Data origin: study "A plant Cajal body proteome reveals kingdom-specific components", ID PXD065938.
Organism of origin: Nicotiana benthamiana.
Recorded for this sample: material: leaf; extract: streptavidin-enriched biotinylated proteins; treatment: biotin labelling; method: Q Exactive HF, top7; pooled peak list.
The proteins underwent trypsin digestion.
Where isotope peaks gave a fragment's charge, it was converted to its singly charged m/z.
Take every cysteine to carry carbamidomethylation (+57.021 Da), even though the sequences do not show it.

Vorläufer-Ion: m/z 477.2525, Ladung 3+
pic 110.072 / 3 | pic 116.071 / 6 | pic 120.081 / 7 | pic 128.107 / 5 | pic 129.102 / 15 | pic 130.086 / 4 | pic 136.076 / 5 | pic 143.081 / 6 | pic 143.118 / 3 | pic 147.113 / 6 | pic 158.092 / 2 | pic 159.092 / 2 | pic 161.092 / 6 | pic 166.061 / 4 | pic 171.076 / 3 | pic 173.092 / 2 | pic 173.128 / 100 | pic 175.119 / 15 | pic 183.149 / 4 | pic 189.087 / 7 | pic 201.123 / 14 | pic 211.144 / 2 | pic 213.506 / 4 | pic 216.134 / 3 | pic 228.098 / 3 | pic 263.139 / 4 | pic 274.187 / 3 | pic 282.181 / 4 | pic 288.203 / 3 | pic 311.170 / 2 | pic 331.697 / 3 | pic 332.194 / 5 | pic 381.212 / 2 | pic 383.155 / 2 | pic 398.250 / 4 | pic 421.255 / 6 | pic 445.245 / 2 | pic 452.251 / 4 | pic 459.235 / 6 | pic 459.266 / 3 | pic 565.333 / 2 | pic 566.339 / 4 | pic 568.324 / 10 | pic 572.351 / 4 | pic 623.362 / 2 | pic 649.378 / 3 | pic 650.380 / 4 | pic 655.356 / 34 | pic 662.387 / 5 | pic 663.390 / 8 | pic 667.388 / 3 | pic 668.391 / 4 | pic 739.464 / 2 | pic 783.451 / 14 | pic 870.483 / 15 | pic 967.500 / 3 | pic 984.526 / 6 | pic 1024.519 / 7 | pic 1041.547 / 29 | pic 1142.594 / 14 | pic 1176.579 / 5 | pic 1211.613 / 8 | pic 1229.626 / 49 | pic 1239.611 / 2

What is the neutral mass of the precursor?
Take the m/z, subtract 1.00728, multiply what remains by 3, and you get 1428.736 Da.

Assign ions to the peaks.
175.119 -> y1, 274.187 -> y2, 421.255 -> y3, 568.324 -> y4, 655.356 -> y5, 783.451 -> y6, 870.483 -> y7, 984.526 -> y8, 1041.547 -> y9, 1142.594 -> y10, 1229.626 -> y11, 201.123 -> b2, 158.092 -> y1-NH3, 967.500 -> y8-NH3, 1024.519 -> y9-NH3, 1211.613 -> y11-H2O, 173.128 -> a2, 161.092 -> internal ST-CO, 171.076 -> internal ST-H2O, 189.087 -> internal ST, 216.134 -> internal SK, 120.081 -> immonium F

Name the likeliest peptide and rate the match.
SLSTGNSKSFFVR
Estimated probability: 99%

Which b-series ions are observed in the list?
b2.